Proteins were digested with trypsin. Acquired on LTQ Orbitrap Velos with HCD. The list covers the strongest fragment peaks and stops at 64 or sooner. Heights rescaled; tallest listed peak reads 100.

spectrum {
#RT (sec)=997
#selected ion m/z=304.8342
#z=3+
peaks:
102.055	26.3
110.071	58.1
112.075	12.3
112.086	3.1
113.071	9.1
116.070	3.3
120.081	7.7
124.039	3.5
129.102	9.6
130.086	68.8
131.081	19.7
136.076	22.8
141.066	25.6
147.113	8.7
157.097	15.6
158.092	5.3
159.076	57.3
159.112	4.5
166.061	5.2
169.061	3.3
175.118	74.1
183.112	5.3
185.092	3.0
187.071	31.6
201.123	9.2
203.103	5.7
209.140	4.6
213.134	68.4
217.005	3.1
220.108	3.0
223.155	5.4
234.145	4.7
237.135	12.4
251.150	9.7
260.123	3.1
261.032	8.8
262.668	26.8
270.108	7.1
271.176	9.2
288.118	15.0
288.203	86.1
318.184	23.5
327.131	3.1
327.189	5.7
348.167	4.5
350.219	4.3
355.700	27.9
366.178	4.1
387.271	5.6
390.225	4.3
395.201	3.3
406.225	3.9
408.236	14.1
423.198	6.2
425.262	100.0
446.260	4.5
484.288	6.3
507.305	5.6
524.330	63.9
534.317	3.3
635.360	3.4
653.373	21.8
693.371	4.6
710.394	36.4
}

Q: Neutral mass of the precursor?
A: Result 911.481 Da; calc: (m/z − 1.00728) × 3.

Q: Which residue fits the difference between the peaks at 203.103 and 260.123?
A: Gap of 57.020 observed, consistent with residue mass 57.021 for glycine (G).

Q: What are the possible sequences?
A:
#1 TTGEVHLR [secure, 99%]

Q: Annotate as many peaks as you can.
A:
175.118,y1
288.203,y2
425.262,y3
213.134,y3++
524.330,y4
262.668,y4++
653.373,y5
327.189,y5++
710.394,y6
355.700,y6++
406.225,y7++
203.103,b2
260.123,b3
158.092,y1-NH3
271.176,y2-NH3
408.236,y3-NH3
507.305,y4-NH3
635.360,y5-H2O
318.184,y5-H2O++
693.371,y6-NH3
185.092,b2-H2O
131.081,internal-TG-CO
141.066,internal-TG-H2O
159.076,internal-TG
169.061,internal-GE-H2O
187.071,internal-GE
209.140,internal-VH-CO
223.155,internal-HL-CO
237.135,internal-VH
251.150,internal-HL
270.108,internal-TGE-H2O
288.118,internal-TGE
348.167,internal-EVH-H2O
350.219,internal-VHL
366.178,internal-EVH
423.198,internal-GEVH
102.055,E immonium
110.071,H immonium
112.086,R-NH3 immonium

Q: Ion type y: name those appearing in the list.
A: y1, y2, y3, y4, y5, y6 and y7.